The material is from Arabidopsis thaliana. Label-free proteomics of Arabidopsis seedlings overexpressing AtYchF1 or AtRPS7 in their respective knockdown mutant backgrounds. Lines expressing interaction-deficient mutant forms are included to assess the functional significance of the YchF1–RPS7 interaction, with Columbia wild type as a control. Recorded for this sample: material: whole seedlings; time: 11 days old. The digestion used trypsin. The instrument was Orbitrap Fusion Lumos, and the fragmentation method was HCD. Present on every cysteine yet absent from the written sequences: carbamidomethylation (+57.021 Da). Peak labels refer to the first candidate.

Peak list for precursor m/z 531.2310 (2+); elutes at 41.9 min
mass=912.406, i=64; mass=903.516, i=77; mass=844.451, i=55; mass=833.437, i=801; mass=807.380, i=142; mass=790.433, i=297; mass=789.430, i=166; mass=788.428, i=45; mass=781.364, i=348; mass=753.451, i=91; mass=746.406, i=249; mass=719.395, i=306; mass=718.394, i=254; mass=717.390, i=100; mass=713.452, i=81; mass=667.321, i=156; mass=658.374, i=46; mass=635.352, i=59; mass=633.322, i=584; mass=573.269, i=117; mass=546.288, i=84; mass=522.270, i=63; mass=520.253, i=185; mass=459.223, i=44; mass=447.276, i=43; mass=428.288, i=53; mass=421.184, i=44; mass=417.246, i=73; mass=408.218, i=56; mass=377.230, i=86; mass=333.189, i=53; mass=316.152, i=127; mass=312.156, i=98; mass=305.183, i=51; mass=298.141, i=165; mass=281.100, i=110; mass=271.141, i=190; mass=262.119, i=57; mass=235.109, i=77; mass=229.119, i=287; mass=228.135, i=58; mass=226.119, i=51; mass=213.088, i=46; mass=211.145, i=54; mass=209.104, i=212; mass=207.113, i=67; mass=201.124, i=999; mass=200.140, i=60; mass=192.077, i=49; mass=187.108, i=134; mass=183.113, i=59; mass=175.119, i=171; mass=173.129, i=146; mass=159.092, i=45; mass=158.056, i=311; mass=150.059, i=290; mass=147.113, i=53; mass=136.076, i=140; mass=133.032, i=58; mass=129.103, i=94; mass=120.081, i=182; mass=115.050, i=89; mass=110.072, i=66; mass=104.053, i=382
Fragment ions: 150.059 (y_1 +M), 281.100 (y_2 +M), 209.104 (b_2 +AH), 421.184 (b_4 +PD), 520.253 (b_5 +V), 667.321 (b_6 +F), 781.364 (b_7 +N), 912.406 (b_8 +M), 312.156 (internal-PDV), 459.223 (internal-PDVF), 573.269 (internal-PDVFN), 104.053 (imm. M), 110.072 (imm. H), 120.081 (imm. F)
Sequences that fit:
1) AHPDVFNMM, probability 0.99
Elemental formula: C46H68N12O13S2; Calculated mass: 1060.4470 Da; Precursor mass error: +0.4 ppm; Matched intensity: 23%; Cleavage: one end was not made by the enzyme; Stretches of unproven order: A1-H2, P3-D4